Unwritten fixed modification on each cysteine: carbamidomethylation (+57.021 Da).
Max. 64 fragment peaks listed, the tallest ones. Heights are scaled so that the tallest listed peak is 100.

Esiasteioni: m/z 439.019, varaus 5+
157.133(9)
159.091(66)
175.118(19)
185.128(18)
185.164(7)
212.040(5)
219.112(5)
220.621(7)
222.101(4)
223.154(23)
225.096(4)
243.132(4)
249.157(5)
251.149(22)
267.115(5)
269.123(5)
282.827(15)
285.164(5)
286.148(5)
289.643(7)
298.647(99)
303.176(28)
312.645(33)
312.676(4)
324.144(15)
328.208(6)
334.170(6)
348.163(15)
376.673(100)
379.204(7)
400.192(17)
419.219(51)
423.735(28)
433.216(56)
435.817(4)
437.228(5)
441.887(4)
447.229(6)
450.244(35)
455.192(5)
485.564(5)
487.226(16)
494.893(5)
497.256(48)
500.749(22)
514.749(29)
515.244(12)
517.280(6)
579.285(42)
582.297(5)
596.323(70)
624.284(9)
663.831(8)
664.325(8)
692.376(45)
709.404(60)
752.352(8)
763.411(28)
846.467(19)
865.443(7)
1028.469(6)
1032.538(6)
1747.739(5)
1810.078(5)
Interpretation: GARDSHAGLYMWHLVGHQR, probability 0.99
Molecular formula: C96H143N33O25S
Monoisotopic mass: 2190.0654 Da
Bonds covered: 16 of 18
Protein match: Secreted and transmembrane protein 1 (SECTM1, Q8WVN6)
Residues the ladder does not order: G1-R3
Marked peaks: 175.118 [y1+]; 303.176 [y2+]; 220.621 [y3++]; 497.256 [y4+]; 596.323 [y5+]; 709.404 [y6+]; 846.467 [y7+]; 423.735 [y7++]; 282.827 [y7+++]; 1032.538 [y8+]; 582.297 [y9++]; 663.831 [y10++]; 285.164 [b3+]; 400.192 [b4+]; 487.226 [b5+]; 624.284 [b6+]; 312.645 [b6++]; 348.163 [b7++]; 376.673 [b8++]; 433.216 [b9++]; 514.749 [b10++]; 494.893 [b13+++]; 286.148 [y2-NH3+]; 692.376 [y6-NH3+]; 223.154 [HL-CO internal]; 225.096 [SH internal]; 251.149 [HL internal]; 324.144 [WH internal]; 437.228 [WHL internal]; 159.091 [imm. W]

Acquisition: The origin of the sample is Homo sapiens. Conditions of this sample: material: urine; method: MStern blot, Q Exactive, 75 min gradient, DDA. Proteins were proteolysed with trypsin. Spectra were acquired by HCD fragmentation.